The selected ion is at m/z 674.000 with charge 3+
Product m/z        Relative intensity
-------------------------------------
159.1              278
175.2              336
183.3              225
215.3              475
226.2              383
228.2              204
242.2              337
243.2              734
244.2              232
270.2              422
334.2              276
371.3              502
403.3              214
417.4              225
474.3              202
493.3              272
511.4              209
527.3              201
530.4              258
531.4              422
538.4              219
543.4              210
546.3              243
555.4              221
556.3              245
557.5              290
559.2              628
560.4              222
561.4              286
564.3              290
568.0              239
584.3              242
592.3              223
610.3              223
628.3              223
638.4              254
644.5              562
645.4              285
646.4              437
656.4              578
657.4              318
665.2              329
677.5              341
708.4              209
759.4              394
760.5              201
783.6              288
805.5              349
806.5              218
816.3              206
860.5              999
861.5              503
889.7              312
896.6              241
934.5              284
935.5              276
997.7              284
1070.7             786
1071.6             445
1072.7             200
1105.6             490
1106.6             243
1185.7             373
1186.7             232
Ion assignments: 175.2 y1 +R; 403.3 y3 +VE; 531.4 y4 +Q; 644.5 y5 +I; 759.4 y6 +D; 860.5 y7 +T; 1070.7 y9 +PI; 1185.7 y10 +D; 816.3 y14^2+; 889.7 y15^2+ +F; 243.2 b2 +NQ; 584.3 y10-18^2+; 215.3 a2; 645.4 y5 isotope; 760.5 y6 isotope; 861.5 y7 isotope; 1071.6 y9 isotope; 1186.7 y10 isotope
Top candidate: NQFDAMKDPITDIQVER - 0.99
Chemical formula: C86H138N24O30S; Explained intensity: 37%; Bond coverage: 10 of 16; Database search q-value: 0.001; Protein's organism: Trypanosoma brucei; Neutral mass: 2018.978 Da

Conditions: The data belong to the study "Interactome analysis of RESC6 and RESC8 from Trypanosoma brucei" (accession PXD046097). Species of origin: Trypanosoma brucei. Experimental condition: strain: procyclic form 29-13; material: mitochondrial extract; extract: streptavidin pulldown of biotinylated proteins; genotype: RESC6-TurboID, RESC14 RNAi. Proteins were cut into peptides with trypsin. Fragmentation: HCD; instrument: Orbitrap Fusion Lumos. Fragments were measured at unit resolution, so match them within 0.5 m/z.